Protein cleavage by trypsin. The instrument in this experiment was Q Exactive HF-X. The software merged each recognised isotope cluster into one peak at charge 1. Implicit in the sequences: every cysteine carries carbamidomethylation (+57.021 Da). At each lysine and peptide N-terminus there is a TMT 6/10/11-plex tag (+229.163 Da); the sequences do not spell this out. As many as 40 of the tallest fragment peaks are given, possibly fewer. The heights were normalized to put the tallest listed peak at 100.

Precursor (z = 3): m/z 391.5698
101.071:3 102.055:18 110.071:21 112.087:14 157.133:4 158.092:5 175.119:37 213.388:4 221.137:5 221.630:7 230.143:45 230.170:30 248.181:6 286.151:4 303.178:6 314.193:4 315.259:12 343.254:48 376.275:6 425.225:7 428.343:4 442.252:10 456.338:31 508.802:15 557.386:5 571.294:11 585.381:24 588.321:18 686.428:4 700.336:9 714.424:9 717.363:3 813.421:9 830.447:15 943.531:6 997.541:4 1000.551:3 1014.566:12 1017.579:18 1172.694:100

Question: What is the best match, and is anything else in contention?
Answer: LLEEQRR - 0.98

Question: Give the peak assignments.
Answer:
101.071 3 Q immonium
102.055 18 E immonium
110.071 21 ?
112.087 14 R-NH3 immonium
157.133 4 ?
158.092 5 y1-NH3
175.119 37 y1
213.388 4 ?
221.137 5 ?
221.630 7 y3-NH3 2+
230.143 45 y3 2+
230.170 30 intact tag
248.181 6 ?
286.151 4 y4-NH3 2+
303.178 6 ?
314.193 4 y2-NH3
315.259 12 a1
343.254 48 b1
376.275 6 ?
425.225 7 ?
428.343 4 a2
442.252 10 y3-NH3
456.338 31 b2
508.802 15 ?
557.386 5 a3
571.294 11 y4-NH3
585.381 24 b3
588.321 18 y4
686.428 4 a4
700.336 9 y5-NH3
714.424 9 b4
717.363 3 y5
813.421 9 y6-NH3
830.447 15 y6
943.531 6 ?
997.541 4 ?
1000.551 3 ?
1014.566 12 ?
1017.579 18 ?
1172.694 100 precursor

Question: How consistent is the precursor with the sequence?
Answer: Computed m/z 391.5698, giving 0.0 ppm error.

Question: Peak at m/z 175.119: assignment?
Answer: The m/z 175.119 peak is y1, meaning the last residue (R), charge 1+.

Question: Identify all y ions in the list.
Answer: y1, y3, y4, y5 and y6.